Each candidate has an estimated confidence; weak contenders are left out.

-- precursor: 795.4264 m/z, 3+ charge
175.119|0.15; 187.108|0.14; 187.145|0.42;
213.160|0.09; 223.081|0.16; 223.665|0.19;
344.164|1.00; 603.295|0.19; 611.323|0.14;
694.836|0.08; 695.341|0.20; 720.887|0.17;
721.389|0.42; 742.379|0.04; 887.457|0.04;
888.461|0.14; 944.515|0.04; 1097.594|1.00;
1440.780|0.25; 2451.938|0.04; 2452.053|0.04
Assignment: SVVTQASSAIPVM[Oxidation]PLYLSMVFK
Est. probability: 0.60
Measured neutral mass: 2383.257 Da
Fragment matches: {"187.108": "b2", "344.164": "internal PVM[Oxidation]", "611.323": "y5", "720.887": "y12++", "742.379": "b8-H2O", "887.457": "y7", "944.515": "b10", "1097.594": "y9", "1440.780": "y12"}

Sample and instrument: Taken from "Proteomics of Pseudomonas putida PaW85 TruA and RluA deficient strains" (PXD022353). The sample analysed here came from Pseudomonas putida KT2440. Recorded for this sample: strain: PaW85 (KT2440 isogenic); material: whole cells; genotype: truA deletion; medium: M9 glucose + casamino acids; time: mid-log phase. Protein digestion was performed with trypsin. The spectra were recorded on LTQ Orbitrap XL.